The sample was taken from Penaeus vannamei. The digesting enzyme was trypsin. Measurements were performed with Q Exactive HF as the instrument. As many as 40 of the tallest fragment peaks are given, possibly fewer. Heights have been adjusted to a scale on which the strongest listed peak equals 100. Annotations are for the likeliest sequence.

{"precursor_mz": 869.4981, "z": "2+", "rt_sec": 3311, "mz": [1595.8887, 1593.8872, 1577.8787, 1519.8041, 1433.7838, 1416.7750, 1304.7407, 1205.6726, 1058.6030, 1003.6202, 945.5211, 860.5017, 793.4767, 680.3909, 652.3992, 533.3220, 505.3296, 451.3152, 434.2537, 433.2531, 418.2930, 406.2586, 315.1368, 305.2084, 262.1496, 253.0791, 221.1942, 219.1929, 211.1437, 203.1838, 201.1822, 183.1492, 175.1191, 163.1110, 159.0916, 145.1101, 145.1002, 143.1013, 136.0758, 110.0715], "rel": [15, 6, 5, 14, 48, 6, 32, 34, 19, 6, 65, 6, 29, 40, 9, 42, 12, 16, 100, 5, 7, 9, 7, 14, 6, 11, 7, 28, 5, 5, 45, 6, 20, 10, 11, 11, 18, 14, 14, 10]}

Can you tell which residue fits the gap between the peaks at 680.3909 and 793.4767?
They sit 113.0858 apart, and that matches leucine or isoleucine (L/I) (residue mass 113.0841).

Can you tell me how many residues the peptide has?
A total of 12 residues.

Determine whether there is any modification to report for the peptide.
Affirmative: an iTRAQ 8-plex tag on the N-terminus.

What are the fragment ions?
175.1191 (y1+) | 183.1492 (internal LP-CO) | 211.1437 (internal LP) | 262.1496 (y2+) | 406.2586 (a1+) | 434.2537 (b1+) | 505.3296 (a2+) | 533.3220 (b2+) | 652.3992 (a3+) | 680.3909 (b3+) | 793.4767 (b4+) | 860.5017 (prec-H2O++) | 945.5211 (y8+) | 1003.6202 (b6+) | 1058.6030 (y9+) | 1205.6726 (y10+) | 1304.7407 (y11+)

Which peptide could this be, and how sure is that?
(+304.21)-EVFLPIMQTISR [99%]

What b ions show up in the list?
b1, b2, b3, b4 and b6.

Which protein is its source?
Myosin essential light chain (C7M84_001377, A0A3R7N886), residues 62 to 73.

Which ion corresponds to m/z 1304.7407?
The m/z 1304.7407 peak is y11+, meaning the last 11 residues (VFLPIMQTISR), charge 1+.